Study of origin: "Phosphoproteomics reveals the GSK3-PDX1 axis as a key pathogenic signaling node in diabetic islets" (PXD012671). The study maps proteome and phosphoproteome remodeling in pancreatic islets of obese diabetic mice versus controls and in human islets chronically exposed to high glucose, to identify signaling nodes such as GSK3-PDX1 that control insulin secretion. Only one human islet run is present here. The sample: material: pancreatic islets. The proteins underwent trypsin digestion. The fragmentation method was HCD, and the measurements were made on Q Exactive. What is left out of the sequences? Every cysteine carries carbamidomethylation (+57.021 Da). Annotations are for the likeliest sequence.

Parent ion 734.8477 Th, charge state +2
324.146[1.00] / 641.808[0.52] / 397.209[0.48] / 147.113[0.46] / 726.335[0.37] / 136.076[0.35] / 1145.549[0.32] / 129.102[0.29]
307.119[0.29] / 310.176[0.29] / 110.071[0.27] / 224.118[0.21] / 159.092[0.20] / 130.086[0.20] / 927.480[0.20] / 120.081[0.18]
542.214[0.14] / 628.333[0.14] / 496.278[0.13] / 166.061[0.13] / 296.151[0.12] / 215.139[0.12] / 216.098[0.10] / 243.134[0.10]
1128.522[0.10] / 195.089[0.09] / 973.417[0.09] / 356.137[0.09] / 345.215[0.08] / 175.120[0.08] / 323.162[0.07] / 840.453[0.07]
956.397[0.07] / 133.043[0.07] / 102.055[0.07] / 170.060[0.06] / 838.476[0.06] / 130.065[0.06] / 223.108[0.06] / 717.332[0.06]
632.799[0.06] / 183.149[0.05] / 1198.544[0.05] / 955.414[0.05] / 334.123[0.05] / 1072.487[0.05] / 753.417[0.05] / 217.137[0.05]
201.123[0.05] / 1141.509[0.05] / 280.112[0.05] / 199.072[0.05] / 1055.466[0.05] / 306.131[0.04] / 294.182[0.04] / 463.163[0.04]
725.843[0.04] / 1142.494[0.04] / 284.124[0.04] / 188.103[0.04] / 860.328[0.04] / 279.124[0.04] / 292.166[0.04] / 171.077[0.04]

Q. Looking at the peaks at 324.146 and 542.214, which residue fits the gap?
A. Taking the difference yields 218.068, in agreement with tryptophan (W) with dioxidation, residue mass 218.069.

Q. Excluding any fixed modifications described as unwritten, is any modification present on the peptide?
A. Yes, it is modified: dioxidation on W3.

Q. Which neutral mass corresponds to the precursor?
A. 1467.681 Da, obtained as 2 × (m/z − 1.00728).

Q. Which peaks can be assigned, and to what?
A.
147.113	y1
310.176	y2
397.209	y3
496.278	y4
753.417	y7
840.453	y8
927.480	y9
1145.549	y10
641.808	y11²⁺
324.146	b2
542.214	b3
860.328	b7
973.417	b8
1072.487	b9
129.102	y1-H2O
130.086	y1-NH3
292.166	y2-H2O
1128.522	y10-NH3
632.799	y11-H2O²⁺
955.414	b8-H2O
1141.509	b10-H2O
296.151	a2
725.843	parent-H2O²⁺
726.335	parent-NH3²⁺
201.123	internal SL
356.137	internal HW(+31.99)
110.071	imm. H
136.076	imm. Y
159.092	imm. W

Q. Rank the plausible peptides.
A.
1. WHW(+31.99)SSGSLVSYK | 90%

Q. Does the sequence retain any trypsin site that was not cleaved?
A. No missed sites.

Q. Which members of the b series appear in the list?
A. b2, b3, b7, b8 and b9.

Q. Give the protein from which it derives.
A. Lithostathine-1-alpha (REG1A, P05451, Homo sapiens), residues 111 to 122; number of other genes with the same peptide: 1.